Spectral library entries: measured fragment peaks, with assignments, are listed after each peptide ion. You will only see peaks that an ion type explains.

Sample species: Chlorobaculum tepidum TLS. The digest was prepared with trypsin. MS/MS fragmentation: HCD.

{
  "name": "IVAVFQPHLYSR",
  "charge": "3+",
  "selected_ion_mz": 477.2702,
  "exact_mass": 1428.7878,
  "MZ": [185.165, 207.124, 213.160, 219.149, 235.119, 247.144, 251.150, 262.151, 270.181, 276.134, 284.197, 318.182, 338.182, 348.203, 375.202, 386.709, 414.213, 425.214, 441.733, 442.226, 446.239, 524.271, 538.299, 573.807, 574.309, 609.325, 675.357, 754.397, 755.386, 772.409, 882.456, 883.440, 900.469, 1030.506, 1047.535],
  "height": [53, 2, 16, 5, 10, 4, 2, 3, 5, 20, 2, 6, 9, 2, 2, 16, 1, 9, 2, 7, 2, 3, 12, 2, 2, 4, 11, 2, 6, 100, 2, 6, 10, 2, 18],
  "label": ["a2", "internal PH-CO", "b2", "internal VF-CO", "internal PH", "internal VF", "internal HL", "y2", "internal VAV", "internal FQ", "b3", "internal AVF", "y5++", "internal PHL", "internal VFQ", "y6++", "internal HLY", "y3", "y7-H2O++", "y7-NH3++", "internal AVFQ", "y8++", "y4", "y9++", "y9++ 13C", "y10++", "y5", "y6-H2O", "y6-NH3", "y6", "y7-H2O", "y7-NH3", "y7", "y8-NH3", "y8"]
}
ID confidence: confident